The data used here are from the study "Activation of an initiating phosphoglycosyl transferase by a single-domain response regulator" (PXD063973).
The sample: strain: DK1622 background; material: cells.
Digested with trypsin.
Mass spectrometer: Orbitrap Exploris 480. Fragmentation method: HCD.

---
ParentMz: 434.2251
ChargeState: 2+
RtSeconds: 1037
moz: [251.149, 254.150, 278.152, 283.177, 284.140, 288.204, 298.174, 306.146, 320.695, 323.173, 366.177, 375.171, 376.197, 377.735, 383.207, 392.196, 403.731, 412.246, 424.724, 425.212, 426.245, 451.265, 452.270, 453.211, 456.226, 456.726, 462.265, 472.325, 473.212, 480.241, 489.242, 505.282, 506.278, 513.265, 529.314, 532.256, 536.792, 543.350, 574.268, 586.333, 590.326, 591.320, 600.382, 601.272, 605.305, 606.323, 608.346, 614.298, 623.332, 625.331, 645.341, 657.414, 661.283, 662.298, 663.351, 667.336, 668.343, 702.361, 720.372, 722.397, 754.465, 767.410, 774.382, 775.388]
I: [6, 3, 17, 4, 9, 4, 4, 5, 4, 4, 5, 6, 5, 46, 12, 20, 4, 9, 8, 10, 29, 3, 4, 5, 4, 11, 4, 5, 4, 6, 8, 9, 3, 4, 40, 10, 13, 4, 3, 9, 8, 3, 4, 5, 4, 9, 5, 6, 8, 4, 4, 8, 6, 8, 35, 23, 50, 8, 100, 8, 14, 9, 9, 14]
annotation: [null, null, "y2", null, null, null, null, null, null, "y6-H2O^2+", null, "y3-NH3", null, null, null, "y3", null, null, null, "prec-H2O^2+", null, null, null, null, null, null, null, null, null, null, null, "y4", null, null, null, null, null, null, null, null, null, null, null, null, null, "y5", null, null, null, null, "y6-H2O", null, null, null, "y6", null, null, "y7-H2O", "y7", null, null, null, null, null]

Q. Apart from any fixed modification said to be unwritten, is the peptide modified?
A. Negative.

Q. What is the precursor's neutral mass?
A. In daltons, 866.436, from (m/z − 1.00728) × 2.

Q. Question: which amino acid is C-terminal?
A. Residue: lysine (K).

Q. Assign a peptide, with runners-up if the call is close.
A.
1. FGGTINMK: near certain
Likely also present: SRNDQVQLALR, charge 3, m/z 433.91; its peaks: y2 288.204, y4 472.325, b4 473.212, y5 600.382, b5 601.272